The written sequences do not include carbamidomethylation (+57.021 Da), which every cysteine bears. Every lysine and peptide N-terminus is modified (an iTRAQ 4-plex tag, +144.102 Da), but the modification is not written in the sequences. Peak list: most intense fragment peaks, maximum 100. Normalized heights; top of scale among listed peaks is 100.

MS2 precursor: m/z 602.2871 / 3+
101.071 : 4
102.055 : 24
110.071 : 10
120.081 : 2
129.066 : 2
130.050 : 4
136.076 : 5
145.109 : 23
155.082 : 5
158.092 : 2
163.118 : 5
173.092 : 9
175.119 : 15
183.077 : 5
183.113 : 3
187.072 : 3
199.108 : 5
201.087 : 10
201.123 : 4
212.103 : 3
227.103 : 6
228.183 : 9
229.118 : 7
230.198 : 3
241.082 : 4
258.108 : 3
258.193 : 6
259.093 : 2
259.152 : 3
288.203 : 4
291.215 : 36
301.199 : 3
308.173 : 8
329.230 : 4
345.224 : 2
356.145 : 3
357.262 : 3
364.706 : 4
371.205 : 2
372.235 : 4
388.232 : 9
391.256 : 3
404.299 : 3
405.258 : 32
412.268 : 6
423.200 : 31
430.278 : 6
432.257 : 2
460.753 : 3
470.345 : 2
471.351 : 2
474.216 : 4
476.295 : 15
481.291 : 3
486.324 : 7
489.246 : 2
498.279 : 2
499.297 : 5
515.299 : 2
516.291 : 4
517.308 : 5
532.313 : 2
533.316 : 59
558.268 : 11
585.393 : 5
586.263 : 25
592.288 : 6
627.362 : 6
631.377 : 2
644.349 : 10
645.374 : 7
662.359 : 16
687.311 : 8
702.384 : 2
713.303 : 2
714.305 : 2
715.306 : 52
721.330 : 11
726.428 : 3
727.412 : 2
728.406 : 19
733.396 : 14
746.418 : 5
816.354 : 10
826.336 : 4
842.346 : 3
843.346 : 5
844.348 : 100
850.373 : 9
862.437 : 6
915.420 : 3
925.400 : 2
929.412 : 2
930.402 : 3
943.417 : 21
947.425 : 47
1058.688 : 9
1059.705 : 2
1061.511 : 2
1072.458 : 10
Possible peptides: {"YDYEEVEAEGANK": 0.99}
Modified residues: only the fixed ones | Calculated mass: 1803.8407 Da | Matched intensity: 64% | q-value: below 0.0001 | Residues the ladder does not order: none
Assigned peaks:
  291.215 y1 +K
  405.258 y2 +N
  476.295 y3 +A
  533.316 y4 +G
  662.359 y5 +E
  733.396 y6 +A
  862.437 y7 +E
  308.173 b1 +Y
  423.200 b2 +D
  586.263 b3 +Y
  715.306 b4 +E
  844.348 b5 +E
  943.417 b6 +V
  1072.458 b7 +E
  388.232 y2-NH3
  516.291 y4-NH3
  644.349 y5-H2O
  826.336 b5-H2O
  925.400 b6-H2O
  558.268 a3
  687.311 a4
  816.354 a5
  915.420 a6
  101.071 GA-CO internal
  129.066 GA internal
  173.092 EA-CO internal
  183.077 EA-H2O internal
  187.072 EG internal
  201.087 EA internal
  201.123 EV-CO internal
  229.118 EV internal
  241.082 EE-H2O internal
  258.108 AEG internal
  259.093 EE internal
  102.055 Imm-E
  136.076 Imm-Y
  145.109 whole tag

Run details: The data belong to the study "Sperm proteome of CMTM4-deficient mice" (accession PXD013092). This sample is of Mus musculus origin. Recorded for this sample: material: sperm; itraq mix: Cmtm4 knockout and wild type. Peptides were produced with trypsin as the protease. The experiment used Q Exactive as its mass spectrometer.